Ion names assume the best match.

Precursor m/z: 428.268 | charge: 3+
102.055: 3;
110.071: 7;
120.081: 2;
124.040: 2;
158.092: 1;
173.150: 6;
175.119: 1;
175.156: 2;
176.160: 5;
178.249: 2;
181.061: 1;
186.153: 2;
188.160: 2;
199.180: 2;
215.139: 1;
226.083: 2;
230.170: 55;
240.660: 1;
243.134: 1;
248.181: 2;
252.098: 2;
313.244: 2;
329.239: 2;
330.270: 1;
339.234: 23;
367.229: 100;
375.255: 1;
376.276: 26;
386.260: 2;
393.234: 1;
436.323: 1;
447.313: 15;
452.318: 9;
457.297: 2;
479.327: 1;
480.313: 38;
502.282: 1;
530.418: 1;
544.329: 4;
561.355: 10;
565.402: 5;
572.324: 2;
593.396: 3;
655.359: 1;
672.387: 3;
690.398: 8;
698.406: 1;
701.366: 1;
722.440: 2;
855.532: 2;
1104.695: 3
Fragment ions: y(1) +K(tmt) 376.276, y(2) +A 447.313, y(3) +N 561.355, y(4) +E 690.398, b(1) +(tmt)-H 367.229, b(2) +I 480.313, b(2)++ 240.660, b(3) +I 593.396, b(4) +E 722.440, y(3)-NH3 544.329, y(4)-H2O 672.387, a(1) 339.234, a(2) 452.318, a(3) 565.402, internal IE-CO 215.139, internal IE 243.134, imm E 102.055, imm H 110.071, intact tag 230.170
Best match: (tmt)-HIIENAK(tmt)
Match confidence: 0.98
Mods: a TMT 6/10/11-plex tag on the N-terminus and a TMT 6/10/11-plex tag on K7 | Calculated monoisotopic mass: 1281.7811 Da | Matched intensity: 84% | Bond coverage: 6 of 6 | Order not shown by the fragments: none

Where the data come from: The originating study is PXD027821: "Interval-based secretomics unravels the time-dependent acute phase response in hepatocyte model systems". The sample under study is from Homo sapiens. Experimental condition: material: secretome (cell culture supernatant). Proteolysis was carried out with trypsin. Spectra from Q Exactive.